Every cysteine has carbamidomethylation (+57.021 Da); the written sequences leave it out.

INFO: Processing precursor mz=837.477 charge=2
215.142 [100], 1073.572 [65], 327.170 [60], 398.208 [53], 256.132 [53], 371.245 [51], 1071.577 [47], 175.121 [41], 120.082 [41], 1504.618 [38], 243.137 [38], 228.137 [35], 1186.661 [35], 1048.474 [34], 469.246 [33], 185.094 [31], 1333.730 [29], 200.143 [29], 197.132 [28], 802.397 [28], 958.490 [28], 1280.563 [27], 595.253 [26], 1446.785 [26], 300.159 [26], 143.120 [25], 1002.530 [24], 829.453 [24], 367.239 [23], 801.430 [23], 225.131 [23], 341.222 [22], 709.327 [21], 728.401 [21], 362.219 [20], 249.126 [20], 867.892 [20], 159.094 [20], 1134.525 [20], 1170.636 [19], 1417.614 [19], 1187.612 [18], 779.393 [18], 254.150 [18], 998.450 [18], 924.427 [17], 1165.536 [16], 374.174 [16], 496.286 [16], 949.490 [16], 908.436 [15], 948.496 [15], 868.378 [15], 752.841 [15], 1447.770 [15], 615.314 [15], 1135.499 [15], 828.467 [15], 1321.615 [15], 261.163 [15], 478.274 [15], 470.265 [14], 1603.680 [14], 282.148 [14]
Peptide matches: {"QVLFIADEIQTGLAR": 0.80}
Precursor neutral mass: 1672.939 Da
Fragment assignments:
215.142 [100] (?), 1073.572 [65] (y10), 327.170 [60] (?), 398.208 [53] (?), 256.132 [53] (?), 371.245 [51] (?), 1071.577 [47] (?), 175.121 [41] (y1), 120.082 [41] (F immonium), 1504.618 [38] (?), 243.137 [38] (?), 228.137 [35] (b2), 1186.661 [35] (y11), 1048.474 [34] (?), 469.246 [33] (?), 185.094 [31] (?), 1333.730 [29] (y12), 200.143 [29] (a2), 197.132 [28] (?), 802.397 [28] (?), 958.490 [28] (?), 1280.563 [27] (?), 595.253 [26] (?), 1446.785 [26] (?), 300.159 [26] (int. IAD), 143.120 [25] (?), 1002.530 [24] (y9), 829.453 [24] (?), 367.239 [23] (?), 801.430 [23] (?), 225.131 [23] (?), 341.222 [22] (b3), 709.327 [21] (?), 728.401 [21] (?), 362.219 [20] (?), 249.126 [20] (?), 867.892 [20] (?), 159.094 [20] (?), 1134.525 [20] (?), 1170.636 [19] (?), 1417.614 [19] (?), 1187.612 [18] (?), 779.393 [18] (?), 254.150 [18] (?), 998.450 [18] (?), 924.427 [17] (?), 1165.536 [16] (?), 374.174 [16] (?), 496.286 [16] (?), 949.490 [16] (?), 908.436 [15] (?), 948.496 [15] (?), 868.378 [15] (?), 752.841 [15] (?), 1447.770 [15] (?), 615.314 [15] (?), 1135.499 [15] (?), 828.467 [15] (parent-18(2+)), 1321.615 [15] (?), 261.163 [15] (?), 478.274 [15] (?), 470.265 [14] (?), 1603.680 [14] (?), 282.148 [14] (?)

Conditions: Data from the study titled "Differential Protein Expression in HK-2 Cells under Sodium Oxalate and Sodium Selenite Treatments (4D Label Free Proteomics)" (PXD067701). The biological material was derived from Homo sapiens. Human proximal tubular HK-2 cells were exposed to sodium oxalate (with sodium selenite also studied) to investigate oxalate-induced injury and ferroptosis by label-free proteomics. These runs hold untreated HK-2 cells and sodium oxalate-treated cells, three replicates each. Sample details: strain: HK-2; material: cells. Digestion: trypsin. The spectra come from Q Exactive, and fragmentation was by HCD.